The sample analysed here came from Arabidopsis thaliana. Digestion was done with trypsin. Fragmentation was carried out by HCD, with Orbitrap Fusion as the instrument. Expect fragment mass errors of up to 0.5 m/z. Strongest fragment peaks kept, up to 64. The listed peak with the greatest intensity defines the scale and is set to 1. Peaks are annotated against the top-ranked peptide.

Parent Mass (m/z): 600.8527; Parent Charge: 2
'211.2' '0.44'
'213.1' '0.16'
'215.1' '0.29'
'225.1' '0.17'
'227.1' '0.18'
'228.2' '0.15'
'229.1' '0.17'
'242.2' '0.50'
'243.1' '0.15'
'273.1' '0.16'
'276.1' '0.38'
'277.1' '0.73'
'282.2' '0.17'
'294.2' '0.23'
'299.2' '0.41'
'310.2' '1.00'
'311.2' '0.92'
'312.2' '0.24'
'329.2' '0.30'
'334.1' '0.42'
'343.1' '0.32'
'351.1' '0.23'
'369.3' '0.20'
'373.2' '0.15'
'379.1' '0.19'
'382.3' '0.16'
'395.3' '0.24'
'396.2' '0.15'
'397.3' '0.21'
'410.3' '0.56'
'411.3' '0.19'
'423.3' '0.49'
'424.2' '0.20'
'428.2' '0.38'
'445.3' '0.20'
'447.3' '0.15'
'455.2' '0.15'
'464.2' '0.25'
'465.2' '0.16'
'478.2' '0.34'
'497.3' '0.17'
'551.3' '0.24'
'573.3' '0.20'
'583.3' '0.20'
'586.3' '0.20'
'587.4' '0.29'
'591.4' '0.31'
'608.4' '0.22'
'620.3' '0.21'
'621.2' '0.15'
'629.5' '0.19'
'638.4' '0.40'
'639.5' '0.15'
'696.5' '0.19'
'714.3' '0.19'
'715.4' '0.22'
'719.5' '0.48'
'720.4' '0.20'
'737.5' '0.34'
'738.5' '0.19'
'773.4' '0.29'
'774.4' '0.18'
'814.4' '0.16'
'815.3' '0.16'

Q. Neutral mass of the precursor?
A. The value is 1199.691 Da, the product of (m/z − 1.00728) and 2.

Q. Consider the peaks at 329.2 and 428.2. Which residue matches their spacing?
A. The gap comes to 99.0. The residue that fits is valine (V), residue mass 99.1.

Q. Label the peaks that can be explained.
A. b2-NH3 (225.1) | b2 (242.2) | y2-H2O (276.1) | y2 (294.2) | b3 (329.2) | y3 (351.1) | b4-H2O (410.3) | b4 (428.2) | y4-NH3 (447.3) | y4 (464.2) | b6 (638.4) | b6 M+1 (639.5) | b7 (737.5) | b7 M+1 (738.5) | y7 (773.4) | y7 M+1 (774.4)

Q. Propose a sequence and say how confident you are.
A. IQSVPLVIGQF
Certainty: 99%

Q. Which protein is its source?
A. 26S proteasome regulatory subunit 6B homolog (RPT3, Q9SEI4), residues 72 to 82 (other genes whose proteins hold it: 1).

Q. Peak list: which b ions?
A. b2, b3, b4, b6 and b7.

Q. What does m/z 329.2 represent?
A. Peak at m/z 329.2, assigned b3: the first 3 residues (IQS), charge 1+.

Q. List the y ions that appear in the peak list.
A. y2, y3, y4 and y7.